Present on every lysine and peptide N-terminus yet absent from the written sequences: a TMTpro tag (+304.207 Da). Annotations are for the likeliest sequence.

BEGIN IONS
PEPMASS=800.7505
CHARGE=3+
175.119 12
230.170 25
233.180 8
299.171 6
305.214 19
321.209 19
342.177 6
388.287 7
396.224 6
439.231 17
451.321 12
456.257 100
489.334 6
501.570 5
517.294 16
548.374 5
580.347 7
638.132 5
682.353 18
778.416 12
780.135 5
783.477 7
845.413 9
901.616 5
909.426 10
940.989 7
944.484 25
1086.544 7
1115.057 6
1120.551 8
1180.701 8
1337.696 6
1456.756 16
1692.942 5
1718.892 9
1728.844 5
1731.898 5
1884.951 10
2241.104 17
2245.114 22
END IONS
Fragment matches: 175.119 = y1; 456.257 = y4; 682.353 = y6; 845.413 = y7; 944.484 = y8; 517.294 = b2; 909.426 = b5; 1456.756 = b7; 778.416 = b8^2; 1718.892 = b9; 342.177 = y3-17; 439.231 = y4-17; 305.214 = tag ion
Sequences that fit:
1) PDSW[+3.9949]DKDVYPEPPSR: 85%
2) other: 15%
Modifications: oxidation to kynurenine on W4
Calculated mass: 2399.2254 Da
Precursor mass error: +1.8 ppm
Intensity explained: 53%
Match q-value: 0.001
Order not shown by the fragments: P1-D2, S3-D5, K6-D7, P10-E11, P12-S14

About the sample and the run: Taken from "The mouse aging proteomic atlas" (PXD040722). The sample was sourced from Mus musculus. The sample: strain: C57BL/6J; genotype: wild type; mixed in run: ages 6, 15, 24 and 30 months. Digestion of the proteins employed trypsin. The mass spectrometer used for acquisition was Orbitrap Fusion Lumos.